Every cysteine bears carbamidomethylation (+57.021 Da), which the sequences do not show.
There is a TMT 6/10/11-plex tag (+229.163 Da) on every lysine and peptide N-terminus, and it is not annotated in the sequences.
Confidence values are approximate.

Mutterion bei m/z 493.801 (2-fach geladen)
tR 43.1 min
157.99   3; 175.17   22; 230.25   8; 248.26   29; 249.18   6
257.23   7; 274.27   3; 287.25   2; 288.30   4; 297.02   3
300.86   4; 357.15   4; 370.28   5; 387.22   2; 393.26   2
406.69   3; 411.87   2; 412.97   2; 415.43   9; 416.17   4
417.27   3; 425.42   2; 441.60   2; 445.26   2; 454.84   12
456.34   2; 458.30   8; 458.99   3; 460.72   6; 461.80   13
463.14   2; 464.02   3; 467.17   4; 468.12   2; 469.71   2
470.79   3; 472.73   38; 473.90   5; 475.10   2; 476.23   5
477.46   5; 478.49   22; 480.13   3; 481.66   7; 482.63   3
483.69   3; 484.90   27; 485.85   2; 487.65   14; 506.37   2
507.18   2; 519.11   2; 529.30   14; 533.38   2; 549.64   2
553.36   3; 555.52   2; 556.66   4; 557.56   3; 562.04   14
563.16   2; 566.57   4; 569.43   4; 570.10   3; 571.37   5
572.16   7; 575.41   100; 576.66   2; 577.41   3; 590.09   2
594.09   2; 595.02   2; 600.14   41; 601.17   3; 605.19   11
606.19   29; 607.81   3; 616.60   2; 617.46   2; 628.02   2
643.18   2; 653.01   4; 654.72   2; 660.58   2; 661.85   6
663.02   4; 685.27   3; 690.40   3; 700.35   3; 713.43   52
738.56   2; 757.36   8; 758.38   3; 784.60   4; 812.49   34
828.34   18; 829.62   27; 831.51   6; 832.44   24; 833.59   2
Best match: GGNAALVR (0.90) or GGANALVR (0.10)
The peaks leave doubt about the order of one residue pair.
Mods: only the fixed ones; Explained intensity: 26%; Bond coverage: 4 of 7; Order not fixed by the main ion series: G2-A5
Assigned peaks for the first candidate:
175.17,y(1)
274.27,y(2)
387.22,y(3)
700.35,y(7)
600.14,b(5)
713.43,b(6)
812.49,b(7)
370.28,y(3)-NH3
458.30,b(3) or y(4)
529.30,b(4) or y(5)
484.90,p-H2O++
601.17,b(5) iso1

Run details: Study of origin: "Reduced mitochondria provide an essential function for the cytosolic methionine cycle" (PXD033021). Organism(s): Paratrimastix pyriformis. The sample: material: cells; tmt channels: differential centrifugation subcellular fractions (LOPIT). Protease: trypsin. Data were collected with CID fragmentation on Orbitrap Fusion. Fragment tolerance: 0.5 m/z.